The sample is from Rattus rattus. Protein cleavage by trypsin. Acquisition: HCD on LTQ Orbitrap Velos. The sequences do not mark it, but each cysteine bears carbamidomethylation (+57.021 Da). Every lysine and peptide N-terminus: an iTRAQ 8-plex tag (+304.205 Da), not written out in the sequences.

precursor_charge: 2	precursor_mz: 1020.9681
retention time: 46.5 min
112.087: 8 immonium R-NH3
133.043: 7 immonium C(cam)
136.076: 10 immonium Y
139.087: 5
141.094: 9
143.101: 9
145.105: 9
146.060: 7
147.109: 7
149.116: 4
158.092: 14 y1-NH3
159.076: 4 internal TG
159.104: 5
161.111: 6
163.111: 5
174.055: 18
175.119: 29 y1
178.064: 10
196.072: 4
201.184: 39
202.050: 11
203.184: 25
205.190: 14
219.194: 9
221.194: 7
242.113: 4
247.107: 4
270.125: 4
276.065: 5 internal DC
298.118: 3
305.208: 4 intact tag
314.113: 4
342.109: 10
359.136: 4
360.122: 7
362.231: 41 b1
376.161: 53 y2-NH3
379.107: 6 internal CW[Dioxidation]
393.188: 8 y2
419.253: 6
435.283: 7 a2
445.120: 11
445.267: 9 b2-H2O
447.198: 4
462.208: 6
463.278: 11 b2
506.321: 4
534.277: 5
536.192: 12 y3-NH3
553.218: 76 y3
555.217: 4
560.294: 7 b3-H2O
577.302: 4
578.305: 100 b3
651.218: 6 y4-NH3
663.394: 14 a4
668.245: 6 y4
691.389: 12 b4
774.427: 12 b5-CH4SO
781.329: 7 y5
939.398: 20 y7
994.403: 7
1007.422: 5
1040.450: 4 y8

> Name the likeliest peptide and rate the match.
  GTDIM[Oxidation]YTGTLDCW[Dioxidation]R (confidence 90%)